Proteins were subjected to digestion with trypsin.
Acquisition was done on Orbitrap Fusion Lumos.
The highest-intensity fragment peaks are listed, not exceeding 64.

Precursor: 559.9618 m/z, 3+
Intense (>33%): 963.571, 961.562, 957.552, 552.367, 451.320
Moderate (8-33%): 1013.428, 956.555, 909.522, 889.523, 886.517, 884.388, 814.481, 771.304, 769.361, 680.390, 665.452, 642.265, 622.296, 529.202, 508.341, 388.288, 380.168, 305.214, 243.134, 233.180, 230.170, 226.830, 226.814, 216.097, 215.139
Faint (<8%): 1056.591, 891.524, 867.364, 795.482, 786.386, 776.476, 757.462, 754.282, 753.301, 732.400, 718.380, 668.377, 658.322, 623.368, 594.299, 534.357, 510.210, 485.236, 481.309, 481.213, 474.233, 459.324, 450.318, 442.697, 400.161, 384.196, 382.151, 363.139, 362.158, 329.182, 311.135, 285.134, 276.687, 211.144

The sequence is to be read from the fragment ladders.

The neutral mass of the precursor (m/z 559.9618, 3+) is 1676.864 Da.

The y ladder begins at 19.018 (water plus a proton) and is read from the C-terminus:
y1 451.320: +432.302 = K(+304.21)
y2 552.367: +101.047 = T
y3 665.452: +113.085 = L/I
y5 909.522: +244.070 = a gap consistent with D + E, or M(+15.99) + P
y6 1056.591: +147.069 = F
Subtracting the last y ion from MH+: 621.28 = an unread stretch

b ions: N-terminus first, starting mass one proton (1.007):
b2 243.134: +242.127 = a gap consistent with E + L/I
b4 485.236: +242.102 = a gap consistent with N + Q
b5 622.296: +137.060 = H
b6 769.361: +147.065 = F
b7 884.388: +115.027 = D
b8 1013.428: +129.040 = E
Beyond the last b ion, up to the whole peptide (MH+, less water): 646.43 = an unread stretch

So far the sequence reads (242.127 Da)(242.102 Da)HFDELTK[TMTpro], with masses in place of the unread parts. Each L may be isoleucine.

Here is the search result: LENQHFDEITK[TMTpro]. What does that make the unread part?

242.127 Da is LE, whose residues add up to 242.127.
242.102 Da is NQ, whose residues add up to 242.102.
The whole peptide comes to 1676.869 Da, against 1676.864 measured.

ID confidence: confident, 99%
Annotation: {"552.367": "y2", "451.320": "y1", "215.139": "a2", "1013.428": "b8", "305.214": "tag ion", "884.388": "b7", "622.296": "b5", "665.452": "y3", "243.134": "b2", "529.202": "int. HFDE", "909.522": "y5", "769.361": "b6", "380.168": "int. NQH", "329.182": "a3", "594.299": "a5", "400.161": "int. HFD", "1056.591": "y6", "534.357": "y2-H2O", "442.697": "b7^2", "485.236": "b4", "276.687": "y2^2", "776.476": "y4-H2O", "867.364": "b7-NH3", "718.380": "y9^2"}